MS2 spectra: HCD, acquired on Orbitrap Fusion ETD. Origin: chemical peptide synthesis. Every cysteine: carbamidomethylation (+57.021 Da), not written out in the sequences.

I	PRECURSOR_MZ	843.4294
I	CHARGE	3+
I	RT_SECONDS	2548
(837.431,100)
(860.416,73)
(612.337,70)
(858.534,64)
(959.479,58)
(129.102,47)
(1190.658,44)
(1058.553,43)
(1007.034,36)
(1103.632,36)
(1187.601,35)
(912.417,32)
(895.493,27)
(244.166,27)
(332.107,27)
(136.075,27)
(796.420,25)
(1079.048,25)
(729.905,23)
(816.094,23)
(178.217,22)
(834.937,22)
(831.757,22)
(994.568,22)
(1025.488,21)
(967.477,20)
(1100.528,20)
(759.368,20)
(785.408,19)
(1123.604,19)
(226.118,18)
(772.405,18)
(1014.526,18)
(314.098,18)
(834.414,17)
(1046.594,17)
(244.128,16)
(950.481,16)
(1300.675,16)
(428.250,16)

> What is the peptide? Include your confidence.
#1 ENKEEELIDKLEVVTM(ox)PSPSPK, 99%

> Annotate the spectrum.
129.102 [y(1)-H2O] | 244.128 [int DK] | 244.166 [y(2)] | 428.250 [y(4)] | 612.337 [y(6)] | 759.368 [y(7)] | 772.405 [y(14)++] | 785.408 [b(13)++] | 796.420 [y(8)-CH4SO] | 834.937 [b(14)++] | 837.431 [precursor-H2O+++] | 860.416 [y(8)] | 895.493 [y(9)-CH4SO] | 950.481 [b(16)-NH3++] | 959.479 [y(9)] | 967.477 [b(8)-H2O] | 994.568 [y(10)-CH4SO] | 1014.526 [y(18)++] | 1058.553 [y(10)] | 1079.048 [y(19)++] | 1100.528 [b(9)] | 1123.604 [y(11)-CH4SO] | 1187.601 [y(11)] | 1300.675 [y(12)]

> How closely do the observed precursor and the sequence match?
Theoretical m/z = 843.4315, thus error = -2.5 ppm.

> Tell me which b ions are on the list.
b9, b13 and b14.